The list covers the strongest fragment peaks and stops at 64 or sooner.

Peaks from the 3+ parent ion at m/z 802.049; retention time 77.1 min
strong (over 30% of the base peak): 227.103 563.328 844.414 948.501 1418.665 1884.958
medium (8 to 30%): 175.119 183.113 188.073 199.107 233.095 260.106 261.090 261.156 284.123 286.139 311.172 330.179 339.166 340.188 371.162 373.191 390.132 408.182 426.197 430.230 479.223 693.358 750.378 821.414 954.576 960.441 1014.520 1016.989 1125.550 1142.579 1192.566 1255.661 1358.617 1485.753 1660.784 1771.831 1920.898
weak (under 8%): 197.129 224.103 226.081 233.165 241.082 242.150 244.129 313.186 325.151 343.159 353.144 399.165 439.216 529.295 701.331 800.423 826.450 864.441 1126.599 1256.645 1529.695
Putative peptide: MEEMGVEITEEGDGLRVVGPEK (confidence 0.90)
Modified residues: none
Bonds covered: 8 of 21
Protein: UDP-N-acetylglucosamine 1-carboxyvinyltransferase (murA, A0A0B6AJU0)
Measured neutral mass: 2403.125 Da
Annotation: 430.230 (y4), 529.295 (y5), 954.576 (y9), 1255.661 (y12), 1485.753 (y14), 864.441 (y16^2+), 261.090 (b2), 390.132 (b3), 233.095 (a2)

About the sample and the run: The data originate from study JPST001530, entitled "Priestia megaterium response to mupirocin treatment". Derived from Priestia megaterium NBRC 15308 = ATCC 14581. enzyme=trypsin. For these measurements the instrument was Q Exactive.